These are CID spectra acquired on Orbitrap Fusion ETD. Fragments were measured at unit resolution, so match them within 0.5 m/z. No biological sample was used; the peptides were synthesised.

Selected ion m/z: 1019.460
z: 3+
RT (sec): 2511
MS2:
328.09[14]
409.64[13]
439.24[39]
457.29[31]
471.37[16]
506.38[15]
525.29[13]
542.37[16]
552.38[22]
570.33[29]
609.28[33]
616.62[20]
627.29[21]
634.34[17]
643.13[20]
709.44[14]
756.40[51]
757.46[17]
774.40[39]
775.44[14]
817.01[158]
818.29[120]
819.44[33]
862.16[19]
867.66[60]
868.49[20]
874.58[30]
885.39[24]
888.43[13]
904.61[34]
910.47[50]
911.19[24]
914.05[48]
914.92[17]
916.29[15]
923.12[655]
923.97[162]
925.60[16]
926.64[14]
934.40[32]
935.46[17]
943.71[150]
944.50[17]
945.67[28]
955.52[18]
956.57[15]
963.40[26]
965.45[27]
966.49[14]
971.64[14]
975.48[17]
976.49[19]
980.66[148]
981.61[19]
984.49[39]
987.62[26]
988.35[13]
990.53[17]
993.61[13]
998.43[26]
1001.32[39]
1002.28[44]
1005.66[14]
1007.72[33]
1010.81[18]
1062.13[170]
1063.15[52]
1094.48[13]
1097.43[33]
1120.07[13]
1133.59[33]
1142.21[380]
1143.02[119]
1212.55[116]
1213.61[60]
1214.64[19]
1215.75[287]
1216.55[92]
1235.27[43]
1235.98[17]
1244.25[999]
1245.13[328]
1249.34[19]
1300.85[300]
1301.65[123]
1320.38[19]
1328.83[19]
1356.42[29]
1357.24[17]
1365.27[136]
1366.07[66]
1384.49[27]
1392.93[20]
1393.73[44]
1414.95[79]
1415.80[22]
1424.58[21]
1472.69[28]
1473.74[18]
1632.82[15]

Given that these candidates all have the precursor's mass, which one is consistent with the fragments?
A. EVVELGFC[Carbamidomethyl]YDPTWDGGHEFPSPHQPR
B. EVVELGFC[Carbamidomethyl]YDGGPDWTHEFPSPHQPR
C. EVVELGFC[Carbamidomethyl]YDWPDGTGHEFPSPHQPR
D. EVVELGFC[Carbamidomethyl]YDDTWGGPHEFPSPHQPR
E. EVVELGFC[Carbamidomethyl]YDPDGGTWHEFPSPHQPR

Choice E, EVVELGFC[Carbamidomethyl]YDPDGGTWHEFPSPHQPR.

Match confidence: high
Annotated peaks:
| m/z | ion |
|---|---|
| 818.29 | y7 |
| 965.45 | y8 |
| 817.01 | y14 2+ |
| 874.58 | y15 2+ |
| 923.12 | y16 2+ |
| 980.66 | y17 2+ |
| 1062.13 | y18 2+ |
| 1142.21 | y19 2+ |
| 1215.75 | y20 2+ |
| 1244.25 | y21 2+ |
| 1300.85 | y22 2+ |
| 1365.27 | y23 2+ |
| 1414.95 | y24 2+ |
| 943.71 | y24 3+ |
| 457.29 | b4 |
| 570.33 | b5 |
| 627.29 | b6 |
| 774.40 | b7 |
| 934.40 | b8 |
| 1097.43 | b9 |
| 1212.55 | b10 |
| 1424.58 | b12 |
| 439.24 | b4-H2O |
| 552.38 | b5-H2O |
| 609.28 | b6-H2O |
| 756.40 | b7-H2O |
| 757.46 | b7-H2O M+1 |
| 775.44 | b7 M+1 |
| 819.44 | y7 M+1 |
| 935.46 | b8 M+1 |
| 966.49 | y8 M+1 |